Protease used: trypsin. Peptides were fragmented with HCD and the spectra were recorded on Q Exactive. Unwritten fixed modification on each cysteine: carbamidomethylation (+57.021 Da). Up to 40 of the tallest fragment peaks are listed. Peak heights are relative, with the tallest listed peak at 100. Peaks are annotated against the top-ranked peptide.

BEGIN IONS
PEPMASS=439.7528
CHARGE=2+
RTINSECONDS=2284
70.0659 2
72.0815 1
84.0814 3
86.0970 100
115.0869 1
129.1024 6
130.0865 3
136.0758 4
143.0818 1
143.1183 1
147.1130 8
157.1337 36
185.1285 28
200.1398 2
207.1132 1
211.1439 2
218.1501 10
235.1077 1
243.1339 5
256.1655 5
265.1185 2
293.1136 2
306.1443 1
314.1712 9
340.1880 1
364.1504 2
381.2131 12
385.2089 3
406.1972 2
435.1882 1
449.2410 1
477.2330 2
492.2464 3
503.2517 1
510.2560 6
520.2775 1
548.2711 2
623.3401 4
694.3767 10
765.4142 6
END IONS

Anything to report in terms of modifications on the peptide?
No, none to report.

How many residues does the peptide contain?
8 amino acid residues.

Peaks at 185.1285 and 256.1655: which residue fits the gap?
They sit 71.0370 apart, and that matches alanine (A) (residue mass 71.0371).

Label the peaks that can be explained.
m/z 84.08: imm K-NH3
m/z 86.10: imm L/I
m/z 115.09: int(AA-CO)
m/z 129.10: y1-H2O
m/z 130.09: y1-NH3
m/z 136.08: imm Y
m/z 143.08: int(AA)
m/z 147.11: y1
m/z 157.13: a2
m/z 185.13: b2
m/z 200.14: y2-H2O
m/z 207.11: int(YA-CO)
m/z 218.15: y2
m/z 235.11: int(YA)
m/z 243.13: int(LE)
m/z 256.17: b3
m/z 265.12: int(EY-CO)
m/z 293.11: int(EY)
m/z 314.17: int(ALE)
m/z 364.15: int(EYA)
m/z 381.21: y3
m/z 385.21: int(AALE)
m/z 406.20: int(LEY)
m/z 477.23: int(ALEY)
m/z 492.25: y4-H2O
m/z 510.26: y4
m/z 623.34: y5
m/z 694.38: y6
m/z 765.41: y7

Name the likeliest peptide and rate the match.
LAALEYAK, near certain

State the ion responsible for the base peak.
The peak at m/z 86.0970 is imm L/I: the immonium ion of leucine or isoleucine.

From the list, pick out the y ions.
y1, y2, y3, y4, y5, y6 and y7.

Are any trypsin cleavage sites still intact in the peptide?
Missed sites: 0.

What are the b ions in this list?
b2 and b3.